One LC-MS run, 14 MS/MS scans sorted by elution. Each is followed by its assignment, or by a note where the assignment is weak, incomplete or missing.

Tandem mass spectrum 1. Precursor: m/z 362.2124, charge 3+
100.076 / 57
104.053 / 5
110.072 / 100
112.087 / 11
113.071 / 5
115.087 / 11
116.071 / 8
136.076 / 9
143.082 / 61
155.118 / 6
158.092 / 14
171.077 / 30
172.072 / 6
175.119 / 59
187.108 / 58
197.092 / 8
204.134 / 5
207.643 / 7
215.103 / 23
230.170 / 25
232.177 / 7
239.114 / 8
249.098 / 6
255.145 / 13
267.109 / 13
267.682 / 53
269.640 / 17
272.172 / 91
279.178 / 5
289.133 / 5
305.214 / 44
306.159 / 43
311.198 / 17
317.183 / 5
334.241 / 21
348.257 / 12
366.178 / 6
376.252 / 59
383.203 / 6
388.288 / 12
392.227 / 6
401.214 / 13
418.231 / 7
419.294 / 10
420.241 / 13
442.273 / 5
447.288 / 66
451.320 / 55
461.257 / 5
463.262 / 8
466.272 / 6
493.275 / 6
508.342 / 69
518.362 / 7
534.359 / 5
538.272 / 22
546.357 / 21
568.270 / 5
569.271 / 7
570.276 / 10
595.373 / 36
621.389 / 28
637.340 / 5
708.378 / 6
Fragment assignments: y1 (175.119); y2 (272.172); y3 (401.214); y4 (538.272); y4++ (269.640); y5 (637.340); y6 (708.378); b1 (376.252); b2 (447.288); b3 (546.357); y1-NH3 (158.092); y2-NH3 (255.145); y3-H2O (383.203); a1 (348.257); a2 (419.294); a3 (518.362); internal-VHE (366.178); Imm-H (110.072); Imm-R-NH3 (112.087); tag ion (305.214)
Possible sequences:
- [TMTpro]-AAVHEPR selected as M+1	99%
Calculated monoisotopic mass: 1082.6157 Da; Explained intensity: 42%

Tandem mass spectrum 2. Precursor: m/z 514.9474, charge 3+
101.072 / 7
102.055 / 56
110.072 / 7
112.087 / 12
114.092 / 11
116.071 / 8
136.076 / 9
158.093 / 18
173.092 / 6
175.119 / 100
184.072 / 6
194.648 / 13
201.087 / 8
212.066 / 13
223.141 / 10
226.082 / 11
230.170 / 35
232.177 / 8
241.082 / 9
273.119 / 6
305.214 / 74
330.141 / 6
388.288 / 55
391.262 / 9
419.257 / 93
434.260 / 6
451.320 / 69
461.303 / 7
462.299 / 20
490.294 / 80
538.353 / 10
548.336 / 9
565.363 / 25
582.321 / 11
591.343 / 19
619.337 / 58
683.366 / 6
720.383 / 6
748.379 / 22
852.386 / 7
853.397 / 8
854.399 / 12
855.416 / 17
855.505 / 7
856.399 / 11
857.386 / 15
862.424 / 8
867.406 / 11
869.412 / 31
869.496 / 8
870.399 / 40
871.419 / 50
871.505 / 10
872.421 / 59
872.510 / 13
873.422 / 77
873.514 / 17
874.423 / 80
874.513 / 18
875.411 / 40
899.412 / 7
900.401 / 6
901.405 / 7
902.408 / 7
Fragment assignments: y1 (451.320); y2 (565.363); b1 (419.257); b2 (490.294); b3 (619.337); b4 (748.379); b5 (862.424); y2-NH3 (548.336); a1 (391.262); a2 (462.299); a3 (591.343); a4 (720.383); Imm-E (102.055); tag ion (305.214)
Possible sequences:
- [TMTpro]-NAEENNNK[TMTpro] selected as M+2	99%
Calculated monoisotopic mass: 1539.8138 Da; Explained intensity: 36%

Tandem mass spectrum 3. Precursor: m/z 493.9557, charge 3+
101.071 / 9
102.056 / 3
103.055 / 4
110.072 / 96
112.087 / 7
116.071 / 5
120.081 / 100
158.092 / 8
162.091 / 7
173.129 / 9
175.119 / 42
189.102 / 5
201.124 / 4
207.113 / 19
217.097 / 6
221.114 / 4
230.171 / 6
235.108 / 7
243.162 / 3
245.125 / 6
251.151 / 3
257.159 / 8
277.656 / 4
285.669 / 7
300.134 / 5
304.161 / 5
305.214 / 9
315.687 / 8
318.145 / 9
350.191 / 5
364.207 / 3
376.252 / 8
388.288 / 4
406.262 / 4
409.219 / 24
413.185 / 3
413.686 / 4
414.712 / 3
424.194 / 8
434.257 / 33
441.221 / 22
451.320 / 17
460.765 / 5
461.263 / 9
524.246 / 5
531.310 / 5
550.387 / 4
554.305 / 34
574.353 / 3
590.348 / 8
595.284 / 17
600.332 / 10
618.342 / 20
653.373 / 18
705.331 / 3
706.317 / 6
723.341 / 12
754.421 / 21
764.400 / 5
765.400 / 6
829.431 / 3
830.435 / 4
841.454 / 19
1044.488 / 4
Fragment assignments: y1 (451.320); y2 (550.387); b1 (376.252); b2++ (257.159); b3++ (285.669); b4++ (350.191); b5++ (414.712); Imm-E (102.056); Imm-H (110.072); tag ion (305.214)
Possible sequences:
- [TMTpro]-AHGEETVK[TMTpro] selected as M+1	90%
Calculated monoisotopic mass: 1477.8386 Da; Explained intensity: 21%

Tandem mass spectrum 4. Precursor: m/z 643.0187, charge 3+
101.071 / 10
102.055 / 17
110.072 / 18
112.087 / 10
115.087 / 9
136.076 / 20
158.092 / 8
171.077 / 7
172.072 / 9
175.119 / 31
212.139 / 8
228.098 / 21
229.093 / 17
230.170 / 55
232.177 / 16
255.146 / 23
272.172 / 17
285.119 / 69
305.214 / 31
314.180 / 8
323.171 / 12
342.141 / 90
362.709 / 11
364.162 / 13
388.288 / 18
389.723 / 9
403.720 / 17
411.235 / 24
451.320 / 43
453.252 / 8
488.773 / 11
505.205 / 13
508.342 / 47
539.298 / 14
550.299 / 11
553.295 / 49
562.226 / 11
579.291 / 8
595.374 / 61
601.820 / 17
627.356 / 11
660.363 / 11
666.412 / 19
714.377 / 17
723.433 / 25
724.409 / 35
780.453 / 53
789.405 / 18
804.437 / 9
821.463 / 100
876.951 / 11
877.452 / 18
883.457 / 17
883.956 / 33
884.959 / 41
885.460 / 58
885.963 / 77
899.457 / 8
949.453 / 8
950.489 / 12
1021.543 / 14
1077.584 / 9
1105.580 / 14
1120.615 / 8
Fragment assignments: y1 (175.119); y2 (272.172); y5 (627.356); y5++ (314.180); y6 (724.409); y6++ (362.709); y7 (821.463); y7++ (411.235); y9 (1021.543); y10 (1120.615); b4++ (403.720); b5++ (453.252); b6++ (488.773); b7 (1105.580); b7++ (553.295); b8++ (601.820); b10++ (714.377); y1-NH3 (158.092); y2-NH3 (255.146); y7-NH3 (804.437); b3-NH3 (660.363); b4-NH3 (789.405); a7 (1077.584); internal-PPQ (323.171); internal-PPQVQ (550.299); Imm-Q (101.071); Imm-E (102.055); Imm-R-NH3 (112.087); tag ion (305.214)
Possible sequences:
- [TMTpro]-SREEVAEPPQVQPR selected as M+1	99%
Calculated monoisotopic mass: 1925.0291 Da; Explained intensity: 37%

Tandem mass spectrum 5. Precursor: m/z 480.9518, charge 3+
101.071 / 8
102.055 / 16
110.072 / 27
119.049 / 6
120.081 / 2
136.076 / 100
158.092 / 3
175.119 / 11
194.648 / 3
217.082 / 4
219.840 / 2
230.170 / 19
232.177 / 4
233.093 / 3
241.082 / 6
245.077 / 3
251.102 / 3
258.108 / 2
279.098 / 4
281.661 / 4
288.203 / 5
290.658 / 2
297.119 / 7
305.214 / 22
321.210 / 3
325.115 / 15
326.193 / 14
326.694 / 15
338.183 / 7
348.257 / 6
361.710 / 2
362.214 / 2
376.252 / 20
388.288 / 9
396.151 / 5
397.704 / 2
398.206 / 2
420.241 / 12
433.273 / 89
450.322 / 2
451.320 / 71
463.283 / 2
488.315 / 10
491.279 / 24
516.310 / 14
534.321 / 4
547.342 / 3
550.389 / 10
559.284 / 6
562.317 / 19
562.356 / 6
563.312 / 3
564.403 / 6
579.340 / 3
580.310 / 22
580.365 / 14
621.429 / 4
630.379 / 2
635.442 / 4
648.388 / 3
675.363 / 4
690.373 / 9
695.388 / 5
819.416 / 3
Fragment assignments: y1 (451.320); y2 (550.389); y3 (621.429); b1 (420.241); b2 (491.279); b3 (562.317); b4 (690.373); b5 (819.416); a2 (463.283); a3 (534.321); Imm-Q (101.071); Imm-E (102.055); tag ion (305.214)
Possible sequences:
- [TMTpro]-DAAQEAVK[TMTpro] selected as M+1	99%
Calculated monoisotopic mass: 1438.8277 Da; Explained intensity: 28%

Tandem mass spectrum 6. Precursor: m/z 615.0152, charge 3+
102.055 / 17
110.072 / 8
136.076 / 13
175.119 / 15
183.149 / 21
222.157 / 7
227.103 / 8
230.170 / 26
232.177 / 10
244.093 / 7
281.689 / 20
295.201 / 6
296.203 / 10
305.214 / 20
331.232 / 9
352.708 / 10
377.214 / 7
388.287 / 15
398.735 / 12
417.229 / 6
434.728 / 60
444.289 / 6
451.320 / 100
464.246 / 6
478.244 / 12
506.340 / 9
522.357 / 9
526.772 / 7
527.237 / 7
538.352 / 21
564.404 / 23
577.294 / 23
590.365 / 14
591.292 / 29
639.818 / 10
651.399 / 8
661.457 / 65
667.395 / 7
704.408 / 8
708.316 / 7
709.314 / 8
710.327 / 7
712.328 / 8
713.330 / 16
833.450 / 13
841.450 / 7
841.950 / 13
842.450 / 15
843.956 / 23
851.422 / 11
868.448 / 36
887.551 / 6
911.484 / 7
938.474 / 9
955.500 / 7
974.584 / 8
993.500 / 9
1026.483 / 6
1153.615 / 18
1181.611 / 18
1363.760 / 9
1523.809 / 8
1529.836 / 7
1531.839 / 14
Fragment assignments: y1 (451.320); y2 (564.404); y3 (661.457); y3++ (331.232); y5 (887.551); y6 (974.584); b3++ (377.214); b4 (868.448); b4++ (434.728); b5++ (478.244); b6++ (526.772); b7++ (591.292); b8++ (639.818); b4-NH3 (851.422); internal-PE (227.103); Imm-E (102.055); Imm-Y (136.076); tag ion (305.214)
Possible sequences:
- [TMTpro]-RYEDSPEPIK[TMTpro] selected as M+1	99%
Calculated monoisotopic mass: 1841.0180 Da; Explained intensity: 46%

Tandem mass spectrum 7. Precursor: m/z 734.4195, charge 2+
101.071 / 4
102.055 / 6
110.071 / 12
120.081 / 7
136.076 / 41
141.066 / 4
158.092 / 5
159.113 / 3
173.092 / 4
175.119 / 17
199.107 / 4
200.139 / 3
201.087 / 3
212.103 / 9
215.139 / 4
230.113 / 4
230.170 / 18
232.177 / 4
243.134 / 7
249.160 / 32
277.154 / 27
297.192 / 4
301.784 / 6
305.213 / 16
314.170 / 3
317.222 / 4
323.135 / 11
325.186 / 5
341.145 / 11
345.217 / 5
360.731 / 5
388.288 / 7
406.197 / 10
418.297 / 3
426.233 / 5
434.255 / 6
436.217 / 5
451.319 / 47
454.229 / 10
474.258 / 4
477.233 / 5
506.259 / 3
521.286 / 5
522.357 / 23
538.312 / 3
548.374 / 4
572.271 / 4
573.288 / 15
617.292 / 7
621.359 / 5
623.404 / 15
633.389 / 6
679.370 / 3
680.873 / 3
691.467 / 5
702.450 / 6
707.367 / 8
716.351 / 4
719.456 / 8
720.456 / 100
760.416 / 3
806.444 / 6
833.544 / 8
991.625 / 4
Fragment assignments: y1 (451.319); y2 (522.357); y3 (623.404); y4 (720.456); y5 (833.544); b2 (277.154); b3 (406.197); b4 (477.233); y4-H2O (702.450); b6-H2O (617.292); a2 (249.160); internal-TA (173.092); internal-PT (199.107); internal-EA (201.087); internal-AGT-H2O (212.103); internal-TL (215.139); internal-AGT (230.113); internal-LE (243.134); internal-LEA (314.170); Imm-E (102.055); Imm-Y (136.076); tag ion (305.213)
Possible sequences:
- YLEAGTLPTAK[TMTpro]	99%
Calculated monoisotopic mass: 1466.8305 Da; Explained intensity: 60%

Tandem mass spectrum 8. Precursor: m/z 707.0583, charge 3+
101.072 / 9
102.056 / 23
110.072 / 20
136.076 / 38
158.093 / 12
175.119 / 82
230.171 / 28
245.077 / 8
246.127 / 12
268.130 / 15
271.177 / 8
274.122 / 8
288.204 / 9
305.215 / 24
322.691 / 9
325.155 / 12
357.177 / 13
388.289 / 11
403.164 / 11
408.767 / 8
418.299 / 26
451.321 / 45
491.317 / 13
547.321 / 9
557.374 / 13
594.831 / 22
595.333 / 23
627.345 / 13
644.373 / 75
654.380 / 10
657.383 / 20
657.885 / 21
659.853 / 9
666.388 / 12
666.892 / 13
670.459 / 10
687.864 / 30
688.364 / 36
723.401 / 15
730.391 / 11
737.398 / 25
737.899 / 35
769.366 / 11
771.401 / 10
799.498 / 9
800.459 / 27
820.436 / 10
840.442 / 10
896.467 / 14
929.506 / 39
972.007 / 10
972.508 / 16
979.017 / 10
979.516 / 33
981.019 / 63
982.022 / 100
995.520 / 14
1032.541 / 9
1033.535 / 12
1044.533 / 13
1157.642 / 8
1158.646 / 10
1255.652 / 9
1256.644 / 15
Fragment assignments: y1 (175.119); y2 (288.204); y5 (547.321); y6 (644.373); y6++ (322.691); y8 (800.459); y9 (929.506); y10 (1044.533); b1 (418.299); b4++ (408.767); b7++ (594.831); b9++ (687.864); b10++ (737.398); y1-NH3 (158.093); y2-NH3 (271.177); y6-NH3 (627.345); b2-NH3 (557.374); b3-NH3 (670.459); b4-NH3 (799.498); b12-H2O++ (820.436); internal-PSTA (357.177); Imm-Q (101.072); Imm-E (102.056); tag ion (305.215); b7++ isotope (595.333); b9++ isotope (688.364); b10++ isotope (737.899)
Possible sequences:
- [TMTpro]-IRLEQEDEGVPSTAIR selected as M+2	99%
Calculated monoisotopic mass: 2116.1449 Da; Explained intensity: 47%

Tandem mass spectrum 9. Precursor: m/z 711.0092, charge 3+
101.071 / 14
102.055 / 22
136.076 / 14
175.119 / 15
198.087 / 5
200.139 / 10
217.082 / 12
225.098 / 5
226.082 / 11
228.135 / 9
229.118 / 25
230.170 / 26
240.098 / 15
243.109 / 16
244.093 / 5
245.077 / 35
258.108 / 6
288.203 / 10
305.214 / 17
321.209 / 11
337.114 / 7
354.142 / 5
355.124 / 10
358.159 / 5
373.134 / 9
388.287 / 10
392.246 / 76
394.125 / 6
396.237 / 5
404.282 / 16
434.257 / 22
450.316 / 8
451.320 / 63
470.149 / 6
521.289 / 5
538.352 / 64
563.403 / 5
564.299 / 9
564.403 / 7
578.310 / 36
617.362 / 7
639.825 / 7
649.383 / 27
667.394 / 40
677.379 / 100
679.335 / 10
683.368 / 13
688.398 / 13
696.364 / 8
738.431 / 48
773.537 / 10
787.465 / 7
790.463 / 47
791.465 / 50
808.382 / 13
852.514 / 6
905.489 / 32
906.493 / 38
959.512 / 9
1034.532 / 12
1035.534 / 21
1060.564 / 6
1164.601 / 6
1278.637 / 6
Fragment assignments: y1 (175.119); y2 (288.203); y5 (617.362); y6 (688.398); y7 (787.465); y9 (959.512); y10 (1060.564); b1 (404.282); b3 (679.335); b4 (808.382); Imm-E (102.055); tag ion (305.214)
Possible sequences:
- [TMTpro]-VC[Carbamidomethyl]DEC[Carbamidomethyl]TTGDVATVELR selected as M+2	90%
Calculated monoisotopic mass: 2128.0101 Da; Explained intensity: 12%

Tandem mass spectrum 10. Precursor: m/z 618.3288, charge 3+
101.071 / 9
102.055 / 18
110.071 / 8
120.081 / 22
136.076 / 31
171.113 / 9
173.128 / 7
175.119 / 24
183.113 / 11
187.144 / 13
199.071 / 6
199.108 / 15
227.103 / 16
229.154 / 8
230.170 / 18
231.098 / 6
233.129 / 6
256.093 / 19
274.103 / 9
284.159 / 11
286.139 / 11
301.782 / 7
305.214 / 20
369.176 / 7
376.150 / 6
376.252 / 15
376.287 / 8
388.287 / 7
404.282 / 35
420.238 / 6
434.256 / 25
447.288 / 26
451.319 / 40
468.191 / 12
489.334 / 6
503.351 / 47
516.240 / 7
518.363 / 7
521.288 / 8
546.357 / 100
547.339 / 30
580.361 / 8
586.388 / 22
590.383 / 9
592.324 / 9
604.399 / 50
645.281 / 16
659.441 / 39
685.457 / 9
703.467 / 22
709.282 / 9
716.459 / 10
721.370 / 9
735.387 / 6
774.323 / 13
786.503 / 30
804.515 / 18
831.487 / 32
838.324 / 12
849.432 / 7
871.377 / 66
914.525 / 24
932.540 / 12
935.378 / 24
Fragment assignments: y1 (175.119); y5 (709.282); y6 (838.324); y7 (935.378); y7++ (468.191); b1 (404.282); b2 (503.351); b3 (604.399); b4 (703.467); b5 (804.515); y4-CH4SO (516.240); y5-CH4SO (645.281); y6-CH4SO (774.323); y7-CH4SO (871.377); b3-H2O (586.388); b4-H2O (685.457); b5-H2O (786.503); a1 (376.287); Imm-E (102.055); tag ion (305.214)
Possible sequences:
- [TMTpro]-VVTVTLPEEEM[Oxidation]ER selected as M+1	99%
Calculated monoisotopic mass: 1850.9620 Da; Explained intensity: 40%

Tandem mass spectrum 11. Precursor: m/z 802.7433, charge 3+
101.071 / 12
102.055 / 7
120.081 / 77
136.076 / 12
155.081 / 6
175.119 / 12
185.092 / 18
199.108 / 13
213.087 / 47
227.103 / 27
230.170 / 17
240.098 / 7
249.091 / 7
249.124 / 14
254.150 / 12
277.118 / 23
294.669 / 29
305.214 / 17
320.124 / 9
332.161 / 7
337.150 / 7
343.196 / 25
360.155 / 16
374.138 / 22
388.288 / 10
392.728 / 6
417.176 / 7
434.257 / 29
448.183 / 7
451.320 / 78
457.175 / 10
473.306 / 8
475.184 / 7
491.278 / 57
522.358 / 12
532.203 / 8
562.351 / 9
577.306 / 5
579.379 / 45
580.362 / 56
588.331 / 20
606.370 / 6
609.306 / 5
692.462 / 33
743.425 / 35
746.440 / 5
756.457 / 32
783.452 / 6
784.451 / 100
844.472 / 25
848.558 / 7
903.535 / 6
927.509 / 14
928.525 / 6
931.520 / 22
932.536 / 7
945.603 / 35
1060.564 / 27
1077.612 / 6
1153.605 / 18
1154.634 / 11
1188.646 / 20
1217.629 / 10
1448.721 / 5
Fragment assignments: y1 (451.320); y2 (580.362); y3 (743.425); y4 (844.472); y7++ (609.306); b1 (434.257); b2 (491.278); b3 (588.331); b5 (784.451); b6 (931.520); b7 (1060.564); y2-H2O (562.351); y5-CH4SO (927.509); y7-CH4SO (1153.605); y7-CH4SO++ (577.306); a5 (756.457); internal-GP (155.081); internal-PE-CO (199.108); internal-PE (227.103); internal-M[Oxidation]T (249.091); internal-FE-CO (249.124); internal-FE (277.118); internal-PEM[Oxidation] (374.138); internal-PEM[Oxidation]T (475.184); Imm-Q (101.071); Imm-E (102.055); Imm-F (120.081); Imm-Y (136.076); tag ion (305.214)
Possible sequences:
- [TMTpro]-EGPPVFEQPEM[Oxidation]TYEK[TMTpro] selected as M+1	95%
Calculated monoisotopic mass: 2404.2118 Da; Explained intensity: 62%

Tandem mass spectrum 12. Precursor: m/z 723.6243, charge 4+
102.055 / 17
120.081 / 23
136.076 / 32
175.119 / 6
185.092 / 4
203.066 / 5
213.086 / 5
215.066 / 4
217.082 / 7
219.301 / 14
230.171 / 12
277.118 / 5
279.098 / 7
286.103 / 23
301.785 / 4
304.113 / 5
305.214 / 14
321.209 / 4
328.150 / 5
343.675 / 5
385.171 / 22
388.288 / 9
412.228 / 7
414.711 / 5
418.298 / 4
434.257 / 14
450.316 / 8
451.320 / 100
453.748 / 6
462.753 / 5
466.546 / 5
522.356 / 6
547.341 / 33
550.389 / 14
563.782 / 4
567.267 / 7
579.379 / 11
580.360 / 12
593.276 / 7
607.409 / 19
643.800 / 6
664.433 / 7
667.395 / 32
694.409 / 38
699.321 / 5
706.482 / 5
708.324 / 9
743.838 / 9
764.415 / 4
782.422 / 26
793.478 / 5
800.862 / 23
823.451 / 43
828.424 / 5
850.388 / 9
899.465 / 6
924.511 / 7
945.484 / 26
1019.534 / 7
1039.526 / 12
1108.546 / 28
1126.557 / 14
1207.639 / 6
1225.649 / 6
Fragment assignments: y1 (451.320); y2 (550.389); y3 (664.433); y4 (793.478); b3++ (343.675); b5 (828.424); b5++ (414.711); b6 (899.465); b9++ (593.276); b10++ (643.800); b11++ (708.324); b12++ (743.838); b13++ (800.862); b14++ (850.388); b11-H2O++ (699.321); Imm-E (102.055); tag ion (305.214)
Possible sequences:
- [TMTpro]-DHEAAAN[Deamidated]GNTEANVVEAVENVK[TMTpro] selected as M+1	70%
- [TMTpro]-DHEAAANGN[Deamidated]TEANVVEAVENVK[TMTpro] selected as M+1	20%

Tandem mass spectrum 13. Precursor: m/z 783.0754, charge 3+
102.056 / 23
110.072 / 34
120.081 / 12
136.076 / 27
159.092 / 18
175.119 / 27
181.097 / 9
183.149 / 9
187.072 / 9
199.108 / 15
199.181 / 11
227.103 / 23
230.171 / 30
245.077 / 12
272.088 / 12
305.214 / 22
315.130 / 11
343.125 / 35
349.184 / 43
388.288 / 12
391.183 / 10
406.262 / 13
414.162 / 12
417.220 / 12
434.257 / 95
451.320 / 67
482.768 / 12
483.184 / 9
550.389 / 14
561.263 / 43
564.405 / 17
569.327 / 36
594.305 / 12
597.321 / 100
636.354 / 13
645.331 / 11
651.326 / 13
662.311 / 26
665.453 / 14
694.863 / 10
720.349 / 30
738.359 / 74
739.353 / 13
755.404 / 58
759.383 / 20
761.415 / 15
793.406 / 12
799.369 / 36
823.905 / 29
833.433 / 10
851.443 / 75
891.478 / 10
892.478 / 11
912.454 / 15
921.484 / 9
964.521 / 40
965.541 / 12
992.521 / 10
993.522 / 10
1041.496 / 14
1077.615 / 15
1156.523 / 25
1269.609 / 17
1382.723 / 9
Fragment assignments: y1 (175.119); y3 (349.184); y5 (561.263); y6 (662.311); y7 (799.369); y8 (912.454); y9 (1041.496); y10 (1156.523); y11 (1269.609); b3 (594.305); b4 (651.326); b5 (738.359); b6 (851.443); b7 (964.521); b8 (1077.615); y7-H2O++ (391.183); b5-H2O (720.349); b6-H2O (833.433); Imm-E (102.056); Imm-H (110.072); tag ion (305.214)
Possible sequences:
- [TMTpro]-SSDGSILLIDEIHTPDSSR selected as M+1	99%
Calculated monoisotopic mass: 2345.2035 Da; Explained intensity: 40%

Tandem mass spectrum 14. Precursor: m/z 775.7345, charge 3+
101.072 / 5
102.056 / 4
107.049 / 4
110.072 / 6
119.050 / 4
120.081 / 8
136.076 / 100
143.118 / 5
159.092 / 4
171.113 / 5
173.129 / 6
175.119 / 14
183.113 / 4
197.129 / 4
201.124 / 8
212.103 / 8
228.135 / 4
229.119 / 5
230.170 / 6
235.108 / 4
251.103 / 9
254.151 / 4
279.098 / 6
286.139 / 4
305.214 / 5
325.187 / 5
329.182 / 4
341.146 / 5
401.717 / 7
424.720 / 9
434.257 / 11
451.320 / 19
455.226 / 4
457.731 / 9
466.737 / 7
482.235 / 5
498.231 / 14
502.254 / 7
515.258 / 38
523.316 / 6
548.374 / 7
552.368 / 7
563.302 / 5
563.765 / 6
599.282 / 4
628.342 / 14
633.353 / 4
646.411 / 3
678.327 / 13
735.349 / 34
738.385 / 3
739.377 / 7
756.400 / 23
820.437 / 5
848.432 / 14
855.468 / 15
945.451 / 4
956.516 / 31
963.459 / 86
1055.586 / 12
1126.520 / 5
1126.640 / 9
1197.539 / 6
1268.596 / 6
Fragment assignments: y1 (175.119); y5 (515.258); y6 (628.342); y7 (756.400); y8 (855.468); y9 (956.516); y10 (1055.586); y14++ (738.385); b1 (434.257); b2 (563.302); b3 (678.327); b4 (735.349); b5 (848.432); b6 (963.459); b7 (1126.520); b9 (1268.596); y5-NH3 (498.231); y7-NH3 (739.377); a5 (820.437); internal-GI-CO (143.118); internal-GI (171.113); internal-VT-CO (173.129); internal-VT-H2O (183.113); internal-VT (201.124); internal-PGG (212.103); internal-VQ (228.135); internal-ID (229.119); internal-YA (235.108); internal-DY-CO (251.103); internal-DY (279.098); internal-DGI (286.139); internal-LPGG (325.187); internal-TVQ (329.182); internal-PGGE (341.146); Imm-Q (101.072); Imm-E (102.056); Imm-Y (136.076); tag ion (305.214)
Possible sequences:
- [TMTpro]-EEDGIDYAAVTVQLPGGER selected as M+2	99%
Calculated monoisotopic mass: 2322.1664 Da; Explained intensity: 77%

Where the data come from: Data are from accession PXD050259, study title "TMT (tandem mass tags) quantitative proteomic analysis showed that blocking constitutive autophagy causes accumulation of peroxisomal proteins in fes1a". Sample: Arabidopsis thaliana. The study asks how autophagy contributes to acquired thermotolerance in Arabidopsis lacking the HSP70 co-chaperone FES1a. atg7 and atg7 fes1a seedlings were heat-acclimated, exposed to lethal heat stress and allowed to recover for 24 h, with unstressed seedlings as controls, in three biological replicates. Proteomes were compared by TMT quantitative proteomics. Nine-day-old seedlings were lysed in SDT buffer, digested with trypsin by FASP, and 100 µg peptides per sample were TMT-labelled. The pooled peptides were fractionated and analysed by LC-MS/MS on a Q Exactive HF. Sample details: material: seedlings; medium: MS solid medium. Proteolysis was carried out with trypsin. MS/MS on Q Exactive HF, fragmentation by HCD.